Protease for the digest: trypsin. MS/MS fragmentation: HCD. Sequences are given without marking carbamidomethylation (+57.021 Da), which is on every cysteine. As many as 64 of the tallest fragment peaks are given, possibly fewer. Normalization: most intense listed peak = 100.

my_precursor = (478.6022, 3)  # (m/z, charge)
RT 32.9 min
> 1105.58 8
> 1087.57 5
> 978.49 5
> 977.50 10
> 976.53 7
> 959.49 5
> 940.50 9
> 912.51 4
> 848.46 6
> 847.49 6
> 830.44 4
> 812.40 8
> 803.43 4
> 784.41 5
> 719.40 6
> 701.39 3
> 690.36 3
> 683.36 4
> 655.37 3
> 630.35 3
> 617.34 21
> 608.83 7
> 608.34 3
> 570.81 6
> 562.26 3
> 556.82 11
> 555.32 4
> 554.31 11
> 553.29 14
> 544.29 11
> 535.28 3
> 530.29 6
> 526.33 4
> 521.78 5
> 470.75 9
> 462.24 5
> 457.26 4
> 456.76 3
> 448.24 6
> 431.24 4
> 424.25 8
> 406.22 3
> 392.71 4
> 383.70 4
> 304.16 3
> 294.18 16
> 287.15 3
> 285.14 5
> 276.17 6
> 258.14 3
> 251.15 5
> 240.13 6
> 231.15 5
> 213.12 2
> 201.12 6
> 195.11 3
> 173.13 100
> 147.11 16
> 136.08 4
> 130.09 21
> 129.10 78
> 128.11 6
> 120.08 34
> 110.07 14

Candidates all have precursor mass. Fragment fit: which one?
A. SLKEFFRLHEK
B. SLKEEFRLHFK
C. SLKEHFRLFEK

Result: B, SLKEEFRLHFK. Count of matched b and y ions: 6 for A, 11 for B and 6 for C.

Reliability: secure
Identified fragments: y1 (147.11), y2 (294.18), y3 (431.24), y6 (847.49), y6^2 (424.25), y7 (976.53), y8 (1105.58), y8^2 (553.29), y9^2 (617.34), b2 (201.12), b9^2 (570.81), y1-H2O (129.10), y1-NH3 (130.09), y2-H2O (276.17), y8-H2O (1087.57), y8-H2O^2 (544.29), y9-H2O^2 (608.34), y9-NH3^2 (608.83), a2 (173.13), internal KE-H2O (240.13), internal LH (251.15), internal KE (258.14), internal HF (285.14), internal EEFR (562.26), immonium H (110.07), immonium F (120.08)